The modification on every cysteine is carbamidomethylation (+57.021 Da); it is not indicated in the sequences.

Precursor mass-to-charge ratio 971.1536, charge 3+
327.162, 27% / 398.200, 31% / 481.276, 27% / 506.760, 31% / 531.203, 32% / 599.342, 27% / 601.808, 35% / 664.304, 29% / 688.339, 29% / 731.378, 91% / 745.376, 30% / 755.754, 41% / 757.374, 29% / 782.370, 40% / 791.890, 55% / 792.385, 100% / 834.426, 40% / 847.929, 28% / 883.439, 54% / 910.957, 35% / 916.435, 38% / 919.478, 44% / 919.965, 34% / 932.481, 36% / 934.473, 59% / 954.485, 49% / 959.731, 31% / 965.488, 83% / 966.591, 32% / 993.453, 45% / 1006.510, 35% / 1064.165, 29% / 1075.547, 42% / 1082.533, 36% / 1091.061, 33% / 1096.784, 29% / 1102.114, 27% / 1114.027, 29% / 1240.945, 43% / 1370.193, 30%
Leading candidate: DYNPQSHIISGGLAGALAAAATTPLDVCK
Assignment confidence: possible
Measured neutral mass: 2910.439 Da
Matched peaks:
  731.378 y_6
  847.929 b_17++
  883.439 b_18++
  954.485 b_20++
  965.488 p-NH3+++
  1075.547 y_10
  1082.533 b_23-NH3++
  1091.061 b_23++

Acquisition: Source organism: Mus musculus. Recorded for this sample: material: spleen macrophages; health: beta-thalassemia; genotype: Hbbth3/+ (heterozygous beta1/beta2 globin deletion). Proteolysis: trypsin. The instrument was timsTOF Pro 2.